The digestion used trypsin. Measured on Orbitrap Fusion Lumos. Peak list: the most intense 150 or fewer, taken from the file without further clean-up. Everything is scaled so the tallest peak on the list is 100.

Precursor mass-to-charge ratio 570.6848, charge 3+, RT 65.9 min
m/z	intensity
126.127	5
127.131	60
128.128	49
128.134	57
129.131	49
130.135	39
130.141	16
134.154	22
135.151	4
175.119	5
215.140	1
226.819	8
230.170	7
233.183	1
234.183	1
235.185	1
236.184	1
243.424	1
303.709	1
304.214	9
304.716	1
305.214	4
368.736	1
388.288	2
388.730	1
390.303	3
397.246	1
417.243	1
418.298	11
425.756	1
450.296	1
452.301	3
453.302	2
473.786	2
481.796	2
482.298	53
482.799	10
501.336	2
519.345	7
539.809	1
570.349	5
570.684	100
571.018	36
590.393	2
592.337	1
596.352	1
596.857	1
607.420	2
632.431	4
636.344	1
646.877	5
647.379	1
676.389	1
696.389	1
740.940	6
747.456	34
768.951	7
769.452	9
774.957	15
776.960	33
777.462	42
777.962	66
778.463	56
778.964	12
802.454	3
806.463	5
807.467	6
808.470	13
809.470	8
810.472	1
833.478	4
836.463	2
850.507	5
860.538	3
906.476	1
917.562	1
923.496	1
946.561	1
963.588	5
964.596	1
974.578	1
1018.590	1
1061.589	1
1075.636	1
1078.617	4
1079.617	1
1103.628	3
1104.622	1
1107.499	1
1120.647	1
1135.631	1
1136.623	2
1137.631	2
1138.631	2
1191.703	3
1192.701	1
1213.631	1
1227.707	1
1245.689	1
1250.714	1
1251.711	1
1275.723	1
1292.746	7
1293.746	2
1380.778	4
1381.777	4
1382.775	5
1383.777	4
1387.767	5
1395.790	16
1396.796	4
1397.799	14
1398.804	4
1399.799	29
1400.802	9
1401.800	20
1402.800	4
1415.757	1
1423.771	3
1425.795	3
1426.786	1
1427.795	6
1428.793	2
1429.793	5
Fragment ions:
| m/z | ion |
|---|---|
| 175.119 | y(1) +R |
| 607.420 | y(2) +K[TMTpro] |
| 304.214 | y(2)^2+ |
| 368.736 | y(3)^2+ +E |
| 397.246 | y(4)^2+ +G |
| 850.507 | y(5) +G |
| 425.756 | y(5)^2+ |
| 963.588 | y(6) +L |
| 482.298 | y(6)^2+ |
| 1078.617 | y(7) +D |
| 539.809 | y(7)^2+ |
| 1191.703 | y(8) +L |
| 596.352 | y(8)^2+ |
| 1292.746 | y(9) +T |
| 646.877 | y(9)^2+ |
| 418.298 | b(1) +[TMTpro]-L |
| 519.345 | b(2) +T |
| 632.431 | b(3) +L |
| 747.456 | b(4) +D |
| 860.538 | b(5) +L |
| 917.562 | b(6) +G |
| 974.578 | b(7) +G |
| 1103.628 | b(8) +E |
| 590.393 | y(2)-17 |
| 388.730 | y(4)-17^2+ |
| 833.478 | y(5)-17 |
| 417.243 | y(5)-17^2+ |
| 946.561 | y(6)-17 |
| 473.786 | y(6)-17^2+ |
| 1061.589 | y(7)-17 |
| 1275.723 | y(9)-17 |
| 501.336 | b(2)-18 |
| 390.303 | a(1) |
| 1075.636 | a(8) |
| 570.684 | prec^3+ |
| 676.389 | int(GGEK[TMTpro]) |
| 305.214 | tag ion |
| 126.127 | reporter |
| 127.131 | reporter |
| 128.128 | reporter |
| 128.134 | reporter |
| 129.131 | reporter |
| 130.135 | reporter |
| 130.141 | reporter |
| 134.154 | reporter |
| 135.151 | reporter |
| 304.716 | y(2)^2+ iso1 |
| 482.799 | y(6)^2+ iso1 |
| 571.018 | prec^3+ iso1 |
| 596.857 | y(8)^2+ iso1 |
| 647.379 | y(9)^2+ iso1 |
| 964.596 | y(6) iso1 |
| 1079.617 | y(7) iso1 |
| 1104.622 | b(8) iso1 |
| 1192.701 | y(8) iso1 |
| 1293.746 | y(9) iso1 |
Proposed sequence: [TMTpro]-LTLDLGGEK[TMTpro]R (confidence 99%)
PTMs: a TMTpro tag on the N-terminus and a TMTpro tag on K9
Calculated monoisotopic mass: 1709.0333 Da
Matched intensity: 57%
Order not shown by the fragments: none